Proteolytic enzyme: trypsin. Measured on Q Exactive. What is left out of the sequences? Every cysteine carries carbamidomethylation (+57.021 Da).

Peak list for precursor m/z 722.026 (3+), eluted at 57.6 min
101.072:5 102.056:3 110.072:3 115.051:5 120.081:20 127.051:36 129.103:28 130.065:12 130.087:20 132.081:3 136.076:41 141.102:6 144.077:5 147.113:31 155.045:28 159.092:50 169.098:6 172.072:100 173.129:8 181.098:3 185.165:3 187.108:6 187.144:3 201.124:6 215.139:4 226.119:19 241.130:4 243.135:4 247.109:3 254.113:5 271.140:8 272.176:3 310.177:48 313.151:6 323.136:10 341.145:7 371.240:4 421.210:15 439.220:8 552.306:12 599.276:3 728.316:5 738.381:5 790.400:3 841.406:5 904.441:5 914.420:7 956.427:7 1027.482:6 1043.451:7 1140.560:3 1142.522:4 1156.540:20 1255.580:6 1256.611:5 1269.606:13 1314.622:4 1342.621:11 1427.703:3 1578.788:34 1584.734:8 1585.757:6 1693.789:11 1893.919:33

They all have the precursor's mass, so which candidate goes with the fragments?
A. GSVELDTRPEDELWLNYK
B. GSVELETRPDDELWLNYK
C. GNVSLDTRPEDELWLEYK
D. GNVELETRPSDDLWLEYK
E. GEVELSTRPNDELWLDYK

C, which is GNVSLDTRPEDELWLEYK.

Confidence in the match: 99%
Fragment annotation:
- E immonium, 102.056
- y1-H2O, 129.103
- y1-NH3, 130.087
- Y immonium, 136.076
- a2, 144.077
- y1, 147.113
- b2-NH3, 155.045
- W immonium, 159.092
- internal VS-H2O, 169.098
- b2, 172.072
- internal SL-CO, 173.129
- internal VS, 187.108
- internal SL, 201.124
- internal EL-CO, 215.139
- internal EL, 243.135
- b3-NH3, 254.113
- b3, 271.140
- y2, 310.177
- b4-NH3, 341.145
- y3-H2O, 421.210
- y3, 439.220
- y4, 552.306
- y5, 738.381
- y12, 1578.788
- y13, 1693.789
- y15, 1893.919